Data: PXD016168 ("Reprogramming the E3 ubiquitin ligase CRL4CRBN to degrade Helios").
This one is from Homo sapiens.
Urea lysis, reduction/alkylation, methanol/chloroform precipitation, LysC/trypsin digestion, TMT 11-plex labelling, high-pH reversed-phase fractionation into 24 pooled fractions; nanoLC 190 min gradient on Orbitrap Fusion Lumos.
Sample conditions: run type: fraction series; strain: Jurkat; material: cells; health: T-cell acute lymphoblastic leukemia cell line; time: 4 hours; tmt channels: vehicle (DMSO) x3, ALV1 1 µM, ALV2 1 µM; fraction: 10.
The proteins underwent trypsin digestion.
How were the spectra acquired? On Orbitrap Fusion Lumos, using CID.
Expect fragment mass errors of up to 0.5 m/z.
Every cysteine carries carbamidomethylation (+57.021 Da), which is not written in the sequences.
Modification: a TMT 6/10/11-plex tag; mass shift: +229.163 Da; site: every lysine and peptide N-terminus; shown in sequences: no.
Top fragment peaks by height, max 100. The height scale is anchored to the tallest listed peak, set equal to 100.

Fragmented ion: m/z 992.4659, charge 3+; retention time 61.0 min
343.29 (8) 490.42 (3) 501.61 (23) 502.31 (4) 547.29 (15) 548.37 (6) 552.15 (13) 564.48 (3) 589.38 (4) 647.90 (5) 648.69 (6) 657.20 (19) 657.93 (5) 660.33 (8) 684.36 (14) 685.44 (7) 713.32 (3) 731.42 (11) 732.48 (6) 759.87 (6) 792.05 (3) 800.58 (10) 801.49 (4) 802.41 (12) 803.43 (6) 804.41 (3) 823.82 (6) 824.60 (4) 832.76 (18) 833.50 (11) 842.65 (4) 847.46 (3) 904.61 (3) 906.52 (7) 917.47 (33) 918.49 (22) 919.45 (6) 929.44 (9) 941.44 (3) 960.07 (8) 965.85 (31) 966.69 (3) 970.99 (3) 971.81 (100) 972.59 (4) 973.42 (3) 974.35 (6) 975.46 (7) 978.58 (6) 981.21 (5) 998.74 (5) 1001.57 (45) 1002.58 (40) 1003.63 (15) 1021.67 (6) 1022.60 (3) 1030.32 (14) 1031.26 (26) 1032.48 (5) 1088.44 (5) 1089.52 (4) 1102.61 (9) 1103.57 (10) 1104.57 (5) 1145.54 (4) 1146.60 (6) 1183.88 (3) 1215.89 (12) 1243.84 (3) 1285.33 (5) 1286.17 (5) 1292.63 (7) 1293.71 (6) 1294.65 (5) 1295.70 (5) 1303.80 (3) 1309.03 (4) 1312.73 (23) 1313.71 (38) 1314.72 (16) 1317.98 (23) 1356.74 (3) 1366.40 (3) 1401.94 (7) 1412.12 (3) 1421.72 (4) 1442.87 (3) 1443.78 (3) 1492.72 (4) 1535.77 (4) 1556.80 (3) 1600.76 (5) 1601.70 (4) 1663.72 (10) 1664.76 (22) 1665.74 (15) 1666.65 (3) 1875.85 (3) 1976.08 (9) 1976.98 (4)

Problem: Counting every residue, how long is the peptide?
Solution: Length: 27 residues.

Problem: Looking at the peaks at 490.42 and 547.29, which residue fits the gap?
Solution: The gap amounts to 56.87; the matching residue is glycine (G) at residue mass 57.02.

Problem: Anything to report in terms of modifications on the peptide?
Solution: Reportable modification: yes; oxidation on M12.

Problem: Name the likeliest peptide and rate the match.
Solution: TEEAAADGGGGM[+15.9949]QNEPLTPGYHGFPAR [99%]

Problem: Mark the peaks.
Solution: 343.29 [y3+] | 490.42 [y4+] | 501.61 [y9++] | 547.29 [y5+] | 548.37 [y5+ iso1] | 552.15 [y10++] | 589.38 [b3+] | 657.20 [y12++] | 660.33 [b4+] | 684.36 [y6+] | 685.44 [y6+ iso1] | 731.42 [b5+] | 732.48 [b5+ iso1] | 802.41 [b6+] | 803.43 [b6+ iso1] | 832.76 [b15++] | 833.50 [y15-H2O++ or y25-H2O+++] | 842.65 [y15++] | 847.46 [y7+] | 904.61 [y8+] | 917.47 [b7+] | 918.49 [b7+ iso1] | 974.35 [b8+] | 1001.57 [y9+] | 1030.32 [y20++] | 1088.44 [b10+] | 1089.52 [b10+ iso1] | 1102.61 [y10+] | 1145.54 [b11+] | 1146.60 [b21++] | 1292.63 [b12+] | 1293.71 [b12+ iso1] | 1295.70 [y12-NH3+] | 1312.73 [y12+] | 1663.72 [b15+]

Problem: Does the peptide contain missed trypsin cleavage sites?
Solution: No site was missed.